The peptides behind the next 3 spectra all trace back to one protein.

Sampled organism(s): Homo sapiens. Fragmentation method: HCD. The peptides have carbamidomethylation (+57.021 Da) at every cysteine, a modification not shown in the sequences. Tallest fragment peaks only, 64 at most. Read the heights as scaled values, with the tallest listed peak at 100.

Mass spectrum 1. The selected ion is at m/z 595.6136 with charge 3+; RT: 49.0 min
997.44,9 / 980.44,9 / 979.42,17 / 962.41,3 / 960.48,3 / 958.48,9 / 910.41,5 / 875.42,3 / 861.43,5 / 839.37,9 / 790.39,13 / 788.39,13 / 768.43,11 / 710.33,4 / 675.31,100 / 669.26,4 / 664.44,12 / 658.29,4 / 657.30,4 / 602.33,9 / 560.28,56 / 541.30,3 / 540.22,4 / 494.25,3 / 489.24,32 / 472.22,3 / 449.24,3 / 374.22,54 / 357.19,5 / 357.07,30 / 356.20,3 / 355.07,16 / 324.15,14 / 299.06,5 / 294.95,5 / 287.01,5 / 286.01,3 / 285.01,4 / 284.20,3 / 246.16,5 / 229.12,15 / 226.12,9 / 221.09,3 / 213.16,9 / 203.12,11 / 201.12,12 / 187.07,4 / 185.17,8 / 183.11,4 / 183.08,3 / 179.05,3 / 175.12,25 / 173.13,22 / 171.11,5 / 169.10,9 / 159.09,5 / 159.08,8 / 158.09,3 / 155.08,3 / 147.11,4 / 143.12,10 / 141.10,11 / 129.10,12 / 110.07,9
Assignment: GLWHSEEASLDADQAR
Assignment confidence: very high
Identified fragments:
997.44,9 b(9) / 980.44,9 unknown / 979.42,17 b(9)-H2O / 962.41,3 unknown / 960.48,3 unknown / 958.48,9 unknown / 910.41,5 b(8) / 875.42,3 y(8) / 861.43,5 unknown / 839.37,9 b(7) / 790.39,13 unknown / 788.39,13 y(7) / 768.43,11 unknown / 710.33,4 b(6) / 675.31,100 y(6) / 669.26,4 unknown / 664.44,12 unknown / 658.29,4 y(6)-NH3 / 657.30,4 y(6)-H2O / 602.33,9 unknown / 560.28,56 y(5) / 541.30,3 unknown / 540.22,4 WHSE internal / 494.25,3 b(4) / 489.24,32 y(4) / 472.22,3 y(4)-NH3 / 449.24,3 unknown / 374.22,54 y(3) / 357.19,5 b(3) / 357.07,30 unknown / 356.20,3 y(3)-H2O / 355.07,16 unknown / 324.15,14 WH internal / 299.06,5 unknown / 294.95,5 unknown / 287.01,5 unknown / 286.01,3 unknown / 285.01,4 unknown / 284.20,3 unknown / 246.16,5 y(2) / 229.12,15 LD internal / 226.12,9 unknown / 221.09,3 unknown / 213.16,9 unknown / 203.12,11 unknown / 201.12,12 SL internal / 187.07,4 DA internal / 185.17,8 unknown / 183.11,4 SL-H2O internal / 183.08,3 unknown / 179.05,3 unknown / 175.12,25 y(1) / 173.13,22 SL-CO internal / 171.11,5 b(2) / 169.10,9 unknown / 159.09,5 imm W / 159.08,8 AS internal / 158.09,3 y(1)-NH3 / 155.08,3 unknown / 147.11,4 unknown / 143.12,10 a(2) / 141.10,11 unknown / 129.10,12 unknown / 110.07,9 imm H

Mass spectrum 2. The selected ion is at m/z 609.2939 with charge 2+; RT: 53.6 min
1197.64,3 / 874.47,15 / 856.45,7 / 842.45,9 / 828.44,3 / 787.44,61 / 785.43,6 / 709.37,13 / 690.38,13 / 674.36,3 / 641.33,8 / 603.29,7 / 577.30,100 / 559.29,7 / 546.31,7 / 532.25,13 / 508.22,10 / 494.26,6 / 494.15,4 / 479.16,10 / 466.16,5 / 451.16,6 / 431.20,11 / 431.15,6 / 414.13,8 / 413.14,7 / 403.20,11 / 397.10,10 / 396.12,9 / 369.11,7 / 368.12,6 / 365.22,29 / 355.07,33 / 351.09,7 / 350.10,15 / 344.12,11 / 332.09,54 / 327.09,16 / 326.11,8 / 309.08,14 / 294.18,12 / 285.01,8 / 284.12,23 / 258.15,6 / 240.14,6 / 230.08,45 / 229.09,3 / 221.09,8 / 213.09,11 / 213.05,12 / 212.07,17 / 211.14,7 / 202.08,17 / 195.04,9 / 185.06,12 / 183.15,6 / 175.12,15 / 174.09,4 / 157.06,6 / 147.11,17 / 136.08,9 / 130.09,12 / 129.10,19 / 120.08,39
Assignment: DNNSPLPDAFK
Assignment confidence: very high
Identified fragments:
1197.64,3 unknown / 874.47,15 y(8) / 856.45,7 unknown / 842.45,9 unknown / 828.44,3 unknown / 787.44,61 y(7) / 785.43,6 unknown / 709.37,13 unknown / 690.38,13 y(6) / 674.36,3 unknown / 641.33,8 PLPDAF internal / 603.29,7 unknown / 577.30,100 y(5) / 559.29,7 y(5)-H2O / 546.31,7 unknown / 532.25,13 unknown / 508.22,10 unknown / 494.26,6 PLPDA internal / 494.15,4 unknown / 479.16,10 unknown / 466.16,5 unknown / 451.16,6 unknown / 431.20,11 unknown / 431.15,6 unknown / 414.13,8 b(4)-NH3 / 413.14,7 b(4)-H2O / 403.20,11 unknown / 397.10,10 unknown / 396.12,9 unknown / 369.11,7 unknown / 368.12,6 unknown / 365.22,29 y(3) / 355.07,33 unknown / 351.09,7 unknown / 350.10,15 unknown / 344.12,11 b(3) / 332.09,54 unknown / 327.09,16 b(3)-NH3 / 326.11,8 b(3)-H2O / 309.08,14 unknown / 294.18,12 y(2) / 285.01,8 unknown / 284.12,23 PDA internal / 258.15,6 unknown / 240.14,6 unknown / 230.08,45 b(2) / 229.09,3 NN internal / 221.09,8 unknown / 213.09,11 PD internal / 213.05,12 b(2)-NH3 / 212.07,17 b(2)-H2O / 211.14,7 PL internal / 202.08,17 a(2) / 195.04,9 unknown / 185.06,12 unknown / 183.15,6 PL-CO internal / 175.12,15 unknown / 174.09,4 unknown / 157.06,6 unknown / 147.11,17 y(1) / 136.08,9 unknown / 130.09,12 y(1)-NH3 / 129.10,19 y(1)-H2O / 120.08,39 imm F

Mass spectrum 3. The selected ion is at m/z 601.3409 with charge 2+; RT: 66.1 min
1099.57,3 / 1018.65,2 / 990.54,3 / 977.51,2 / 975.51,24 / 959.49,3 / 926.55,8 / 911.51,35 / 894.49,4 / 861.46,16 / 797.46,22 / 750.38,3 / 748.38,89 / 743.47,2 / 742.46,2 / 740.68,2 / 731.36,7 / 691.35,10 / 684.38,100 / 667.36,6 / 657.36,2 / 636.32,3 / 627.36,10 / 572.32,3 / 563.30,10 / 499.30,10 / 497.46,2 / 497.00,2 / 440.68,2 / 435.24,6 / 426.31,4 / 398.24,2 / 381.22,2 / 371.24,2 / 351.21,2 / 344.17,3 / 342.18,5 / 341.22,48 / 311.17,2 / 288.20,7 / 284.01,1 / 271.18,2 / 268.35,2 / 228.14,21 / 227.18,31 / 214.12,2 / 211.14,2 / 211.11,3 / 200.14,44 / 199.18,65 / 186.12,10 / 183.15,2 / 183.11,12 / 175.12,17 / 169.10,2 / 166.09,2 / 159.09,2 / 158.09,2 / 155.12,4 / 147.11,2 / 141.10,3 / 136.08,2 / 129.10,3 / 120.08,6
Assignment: LLNIGQQM[Oxidation]LR
Assignment confidence: very high
Identified fragments:
1099.57,3 unknown / 1018.65,2 unknown / 990.54,3 unknown / 977.51,2 unknown / 975.51,24 y(8) / 959.49,3 unknown / 926.55,8 unknown / 911.51,35 y(8)-CH4SO / 894.49,4 unknown / 861.46,16 y(7) / 797.46,22 y(7)-CH4SO / 750.38,3 unknown / 748.38,89 y(6) / 743.47,2 unknown / 742.46,2 unknown / 740.68,2 unknown / 731.36,7 y(6)-NH3 / 691.35,10 y(5) / 684.38,100 y(6)-CH4SO / 667.36,6 unknown / 657.36,2 unknown / 636.32,3 unknown / 627.36,10 unknown / 572.32,3 unknown / 563.30,10 y(4) / 499.30,10 y(4)-CH4SO / 497.46,2 unknown / 497.00,2 unknown / 440.68,2 unknown / 435.24,6 y(3) / 426.31,4 unknown / 398.24,2 LNIG internal / 381.22,2 unknown / 371.24,2 y(3)-CH4SO / 351.21,2 unknown / 344.17,3 unknown / 342.18,5 unknown / 341.22,48 b(3) / 311.17,2 unknown / 288.20,7 y(2) / 284.01,1 unknown / 271.18,2 y(2)-NH3 / 268.35,2 unknown / 228.14,21 LN internal / 227.18,31 b(2) / 214.12,2 unknown / 211.14,2 unknown / 211.11,3 unknown / 200.14,44 LN-CO internal / 199.18,65 a(2) / 186.12,10 unknown / 183.15,2 unknown / 183.11,12 unknown / 175.12,17 y(1) / 169.10,2 unknown / 166.09,2 unknown / 159.09,2 unknown / 158.09,2 y(1)-NH3 / 155.12,4 unknown / 147.11,2 unknown / 141.10,3 unknown / 136.08,2 unknown / 129.10,3 unknown / 120.08,6 unknown

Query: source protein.
High affinity cationic amino acid transporter 1 (SLC7A1, P30825).

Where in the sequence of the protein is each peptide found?
LLNIGQQMLR (6-15), DNNSPLPDAFK (318-328), GLWHSEEASLDADQAR (604-619).

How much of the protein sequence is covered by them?
37 of 629 residues (6%).